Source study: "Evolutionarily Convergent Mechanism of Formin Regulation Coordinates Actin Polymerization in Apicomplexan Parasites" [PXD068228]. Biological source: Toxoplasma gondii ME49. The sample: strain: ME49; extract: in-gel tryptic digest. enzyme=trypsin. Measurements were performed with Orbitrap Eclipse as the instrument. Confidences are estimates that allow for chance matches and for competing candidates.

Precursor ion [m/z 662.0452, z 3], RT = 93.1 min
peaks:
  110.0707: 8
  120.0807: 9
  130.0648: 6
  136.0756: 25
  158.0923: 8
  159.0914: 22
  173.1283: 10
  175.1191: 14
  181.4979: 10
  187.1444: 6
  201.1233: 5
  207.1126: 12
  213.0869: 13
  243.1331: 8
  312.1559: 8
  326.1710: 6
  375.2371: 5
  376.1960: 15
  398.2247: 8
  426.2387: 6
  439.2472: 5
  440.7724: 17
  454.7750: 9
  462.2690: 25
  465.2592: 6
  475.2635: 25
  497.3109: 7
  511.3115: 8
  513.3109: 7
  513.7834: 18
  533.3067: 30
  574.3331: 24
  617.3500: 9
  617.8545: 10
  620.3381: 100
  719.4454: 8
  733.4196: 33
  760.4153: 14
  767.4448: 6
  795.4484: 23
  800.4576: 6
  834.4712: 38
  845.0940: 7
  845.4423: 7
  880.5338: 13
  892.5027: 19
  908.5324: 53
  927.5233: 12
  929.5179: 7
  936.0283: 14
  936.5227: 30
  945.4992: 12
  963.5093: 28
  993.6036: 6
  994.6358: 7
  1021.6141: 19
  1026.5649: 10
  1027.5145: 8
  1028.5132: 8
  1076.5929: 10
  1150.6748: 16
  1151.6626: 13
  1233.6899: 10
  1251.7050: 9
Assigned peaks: y1 +R = 175.1191; y3 +LS = 375.2371; y4 +S = 462.2690; y5 +A = 533.3067; y6 +S = 620.3381; y7 +L = 733.4196; y8 +T = 834.4712; y9 +E = 963.5093; y10 +L = 1076.5929; y17 2+ = 892.5027; y18 2+ +S = 936.0283; b2 +LS = 201.1233; b5 +GVR = 513.3109; b8 +PQG = 795.4484; b8 2+ = 398.2247; b9 +L = 908.5324; b9 2+ = 454.7750; b10 +L = 1021.6141; b10 2+ = 511.3115; b11 +E = 1150.6748; b12 +T = 1251.7050; y1-NH3 = 158.0923; y9-H2O = 945.4992; y18-NH3 2+ = 927.5233; b12-H2O = 1233.6899; b12-H2O 2+ = 617.3500; a2 = 173.1283; a9 = 880.5338; int. LE = 243.1331; b12-H2O 2+ M+1 = 617.8545; y18 2+ M+1 = 936.5227
Candidate: LSGVRPQGLLETLSASLSR, 0.99
Theoretical neutral mass: 1983.1113 Da
Mass error: +1.2 ppm
Share of listed intensity explained: 63%
Bonds covered: 13 of 18
Source protein: Myb family DNA-binding domain-containing protein (TGME49_321450, S8FBK3)
Protein's organism: Toxoplasma gondii
Precursor neutral mass: 1983.114 Da
Order not shown by the fragments: G3-R5, P6-G8, L17-S18